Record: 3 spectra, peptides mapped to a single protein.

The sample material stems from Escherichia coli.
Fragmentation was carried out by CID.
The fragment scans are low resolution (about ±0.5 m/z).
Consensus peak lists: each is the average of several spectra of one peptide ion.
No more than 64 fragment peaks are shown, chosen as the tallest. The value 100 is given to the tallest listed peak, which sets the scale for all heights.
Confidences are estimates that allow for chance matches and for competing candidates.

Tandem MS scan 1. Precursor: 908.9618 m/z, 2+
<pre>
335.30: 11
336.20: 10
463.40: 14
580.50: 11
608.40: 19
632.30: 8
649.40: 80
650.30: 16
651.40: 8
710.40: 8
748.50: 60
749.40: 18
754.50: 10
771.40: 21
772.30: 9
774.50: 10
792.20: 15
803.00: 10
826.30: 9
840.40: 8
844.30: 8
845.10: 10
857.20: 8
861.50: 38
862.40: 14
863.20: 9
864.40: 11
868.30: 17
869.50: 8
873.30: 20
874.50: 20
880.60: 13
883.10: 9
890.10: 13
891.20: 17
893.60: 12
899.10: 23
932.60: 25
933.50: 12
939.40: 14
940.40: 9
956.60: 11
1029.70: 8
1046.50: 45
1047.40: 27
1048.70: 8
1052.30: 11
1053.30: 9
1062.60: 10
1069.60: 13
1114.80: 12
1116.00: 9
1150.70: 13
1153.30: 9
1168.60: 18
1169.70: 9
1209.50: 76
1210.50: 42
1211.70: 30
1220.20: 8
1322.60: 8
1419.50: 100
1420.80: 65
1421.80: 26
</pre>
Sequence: E[-18.0106]TGKPIYNAIVWQC[+57.0215]R (confident)
Fragment matches: 335.30 (y2) | 463.40 (y3) | 649.40 (y4) | 748.50 (y5) | 861.50 (y6) | 932.60 (y7) | 1046.50 (y8) | 1209.50 (y9) | 1322.60 (y10) | 1419.50 (y11) | 710.40 (y11^2) | 774.50 (y12^2) | 803.00 (y13^2) | 608.40 (b6) | 771.40 (b7) | 956.60 (b9) | 1069.60 (b10) | 1168.60 (b11) | 632.30 (y4-17) | 754.50 (b7-17) | 939.40 (b9-17) | 1150.70 (b11-18) | 580.50 (a6) | 650.30 (y4 iso1) | 749.40 (y5 iso1) | 772.30 (b7 iso1) | 862.40 (y6 iso1) | 933.50 (y7 iso1) | 940.40 (b9-17 iso1) | 1047.40 (y8 iso1) | 1169.70 (b11 iso1) | 1210.50 (y9 iso1)

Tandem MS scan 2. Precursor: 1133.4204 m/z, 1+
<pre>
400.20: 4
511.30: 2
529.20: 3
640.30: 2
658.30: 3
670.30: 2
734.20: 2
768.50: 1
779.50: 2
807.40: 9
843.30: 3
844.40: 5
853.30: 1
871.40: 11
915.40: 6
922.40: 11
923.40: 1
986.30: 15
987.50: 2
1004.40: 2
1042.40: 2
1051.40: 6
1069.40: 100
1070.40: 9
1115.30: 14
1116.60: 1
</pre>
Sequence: AM[+15.9949]AWEEHDE (confident)
Fragment matches: 400.20 (y3) | 529.20 (y4) | 658.30 (y5) | 844.40 (y6) | 915.40 (y7) | 871.40 (b7) | 986.30 (b8)

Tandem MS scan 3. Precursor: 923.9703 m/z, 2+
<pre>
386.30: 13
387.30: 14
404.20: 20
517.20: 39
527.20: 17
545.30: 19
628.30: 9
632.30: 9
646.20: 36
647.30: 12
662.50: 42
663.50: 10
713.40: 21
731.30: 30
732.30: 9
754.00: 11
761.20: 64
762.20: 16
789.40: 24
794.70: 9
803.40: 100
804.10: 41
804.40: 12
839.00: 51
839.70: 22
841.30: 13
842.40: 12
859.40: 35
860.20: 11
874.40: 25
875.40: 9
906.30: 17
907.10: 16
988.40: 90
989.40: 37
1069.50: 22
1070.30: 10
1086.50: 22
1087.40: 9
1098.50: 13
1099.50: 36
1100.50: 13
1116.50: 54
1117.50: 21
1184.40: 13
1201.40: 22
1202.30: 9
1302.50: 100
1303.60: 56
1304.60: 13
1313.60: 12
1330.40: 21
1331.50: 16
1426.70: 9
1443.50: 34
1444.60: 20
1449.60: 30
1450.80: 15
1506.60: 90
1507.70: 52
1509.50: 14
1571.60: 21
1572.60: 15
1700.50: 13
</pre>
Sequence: GLAVGFWQNLDELQEK (confident)
Fragment matches: 404.20 (y3) | 517.20 (y4) | 646.20 (y5) | 761.20 (y6) | 874.40 (y7) | 988.40 (y8) | 1116.50 (y9) | 1302.50 (y10) | 1449.60 (y11) | 1506.60 (y12) | 754.00 (y12^2) | 803.40 (y13^2) | 839.00 (y14^2) | 545.30 (b6) | 731.30 (b7) | 859.40 (b8) | 1086.50 (b10) | 1201.40 (b11) | 1330.40 (b12) | 1443.50 (b13) | 1571.60 (b14) | 628.30 (y5-18) | 527.20 (b6-18) | 841.30 (b8-18) | 1069.50 (b10-17) | 1184.40 (b11-17) | 1313.60 (b12-17) | 1426.70 (b13-17) | 647.30 (y5 iso1) | 732.30 (b7 iso1) | 762.20 (y6 iso1) | 875.40 (y7 iso1) | 989.40 (y8 iso1) | 1070.30 (b10-17 iso1) | 1087.40 (b10 iso1) | 1117.50 (y9 iso1) | 1202.30 (b11 iso1) | 1303.60 (y10 iso1) | 1331.50 (b12 iso1) | 1444.60 (b13 iso1) | 1507.70 (y12 iso1) | 1572.60 (b14 iso1)

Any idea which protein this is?
Glycerol kinase (glpK, P0A6F3).

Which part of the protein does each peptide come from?
ETGKPIYNAIVWQCR (93-107), GLAVGFWQNLDELQEK (449-464), AMAWEEHDE (494-502).

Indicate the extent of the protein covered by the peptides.
Coverage: 40 of 502 residues, 8%.